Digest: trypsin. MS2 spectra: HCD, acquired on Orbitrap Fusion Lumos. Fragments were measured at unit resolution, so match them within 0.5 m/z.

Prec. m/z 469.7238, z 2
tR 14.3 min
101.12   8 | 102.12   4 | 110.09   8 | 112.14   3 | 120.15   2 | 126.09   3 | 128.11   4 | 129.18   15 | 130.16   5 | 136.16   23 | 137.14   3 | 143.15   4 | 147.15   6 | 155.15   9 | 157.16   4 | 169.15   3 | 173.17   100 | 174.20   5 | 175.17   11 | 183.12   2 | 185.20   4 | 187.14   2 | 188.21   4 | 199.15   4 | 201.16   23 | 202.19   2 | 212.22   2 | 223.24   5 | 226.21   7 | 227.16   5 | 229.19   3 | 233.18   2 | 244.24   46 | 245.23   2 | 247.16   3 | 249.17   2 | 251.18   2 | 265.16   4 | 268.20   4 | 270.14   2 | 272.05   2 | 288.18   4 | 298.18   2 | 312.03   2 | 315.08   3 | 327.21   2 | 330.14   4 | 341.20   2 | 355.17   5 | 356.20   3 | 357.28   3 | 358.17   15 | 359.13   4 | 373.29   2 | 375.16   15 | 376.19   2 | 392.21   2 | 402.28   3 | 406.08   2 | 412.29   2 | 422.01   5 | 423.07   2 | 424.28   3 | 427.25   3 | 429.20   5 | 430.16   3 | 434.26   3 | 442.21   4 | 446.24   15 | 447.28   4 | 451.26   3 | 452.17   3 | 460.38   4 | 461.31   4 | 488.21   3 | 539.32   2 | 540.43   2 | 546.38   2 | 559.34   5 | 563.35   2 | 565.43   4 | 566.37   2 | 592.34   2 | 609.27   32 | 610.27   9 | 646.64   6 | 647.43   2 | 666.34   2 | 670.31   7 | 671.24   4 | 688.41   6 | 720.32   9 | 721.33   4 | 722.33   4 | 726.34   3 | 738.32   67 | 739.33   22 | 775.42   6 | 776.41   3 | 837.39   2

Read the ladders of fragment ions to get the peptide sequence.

The precursor is at m/z 469.7238, its charge is 2+, and its neutral mass is 937.433 Da.

y ladder, read from the C-terminal end, beginning with water plus a proton (19.018):
y1 175.17: +156.15 = R
y3 375.16: +199.99 = a gap that could be A + E, or C + P, or L/I + S, or T + V
y4 446.24: +71.08 = A
y5 609.27: +163.03 = Y
y6 738.32: +129.05 = E
y7 837.39: +99.07 = V
Remaining mass between the last y ion and MH+: 101.05 = T

b ladder as read from the N-terminus, with a proton (1.007) as the base:
b2 201.16: +200.15 = a gap that could be A + E, or C + P, or L/I + S, or T + V
b3 330.14: +128.98 = E

Together the steps give TVEYA[gap 199.99]R, with each open stretch written as its mass.

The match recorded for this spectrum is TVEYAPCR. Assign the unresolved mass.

The gap of 199.99 is PC, calculated 200.062.
The whole peptide comes to 937.433 Da, against 937.433 measured.

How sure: secure, 99%
Matched peaks: 173.17 = a2, 738.32 = y6, 609.27 = y5, 136.16 = imm. Y, 201.16 = b2, 739.33 = y6 13C, 375.16 = y3, 358.17 = y3-NH3, 446.24 = y4, 175.17 = y1, 610.27 = y5 13C, 720.32 = y6-H2O, 429.20 = y4-NH3, 330.14 = b3, 359.13 = y3-NH3 13C, 157.16 = y1-H2O, 447.28 = y4 13C, 376.19 = y3 13C, 183.12 = b2-H2O, 837.39 = y7